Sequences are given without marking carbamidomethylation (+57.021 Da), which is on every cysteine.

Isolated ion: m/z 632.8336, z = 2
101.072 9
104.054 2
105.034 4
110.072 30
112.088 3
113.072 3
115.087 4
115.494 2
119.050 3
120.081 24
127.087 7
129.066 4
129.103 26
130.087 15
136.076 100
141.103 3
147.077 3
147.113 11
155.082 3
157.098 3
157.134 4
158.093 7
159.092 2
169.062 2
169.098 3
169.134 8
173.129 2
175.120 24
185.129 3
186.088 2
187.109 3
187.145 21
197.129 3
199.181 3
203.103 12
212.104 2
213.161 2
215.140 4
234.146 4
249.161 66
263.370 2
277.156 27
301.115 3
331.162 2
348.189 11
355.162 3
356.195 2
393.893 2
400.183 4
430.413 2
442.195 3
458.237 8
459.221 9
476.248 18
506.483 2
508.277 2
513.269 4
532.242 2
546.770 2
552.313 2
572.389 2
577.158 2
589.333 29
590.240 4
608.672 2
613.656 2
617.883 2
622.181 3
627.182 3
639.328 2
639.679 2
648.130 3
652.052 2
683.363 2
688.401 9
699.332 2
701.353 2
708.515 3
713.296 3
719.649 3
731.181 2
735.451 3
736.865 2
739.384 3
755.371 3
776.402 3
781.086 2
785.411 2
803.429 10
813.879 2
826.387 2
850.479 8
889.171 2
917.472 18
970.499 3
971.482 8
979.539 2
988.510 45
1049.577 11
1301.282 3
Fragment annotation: 101.07 [imm. Q]; 129.10 [y1-H2O]; 130.09 [y1-NH3]; 136.08 [imm. Y]; 147.11 [y1]; 157.13 [int(LA-CO)]; 158.09 [int(AN-CO)]; 185.13 [int(LA)]; 186.09 [int(AN)]; 213.16 [int(VI)]; 234.15 [y2]; 249.16 [a2]; 277.16 [b2]; 301.12 [int(AND)]; 331.16 [y3-NH3]; 348.19 [b3]; 356.20 [int(IQN)]; 400.18 [int(ANDV)]; 458.24 [y4-H2O]; 459.22 [y4-NH3]; 476.25 [y4]; 589.33 [y5]; 688.40 [y6]; 785.41 [y7-H2O]; 803.43 [y7]; 917.47 [b8]; 970.50 [y9-H2O]; 971.48 [y9-NH3]; 988.51 [y9]
Best candidate: YLANDVIQNSK (prob. 0.99)
Modifications: none; Elemental formula: C55H89N15O19; Calculated mass: 1263.6459 Da; Explained intensity: 60%; Bonds covered: 9 of 10

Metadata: The sample is from Homo sapiens. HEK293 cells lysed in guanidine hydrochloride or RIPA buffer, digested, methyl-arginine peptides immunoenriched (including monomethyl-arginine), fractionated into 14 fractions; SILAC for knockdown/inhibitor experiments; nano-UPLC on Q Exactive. The sample: strain: HEK293; material: cells; fraction: 12. MS2 fragmentation method: HCD.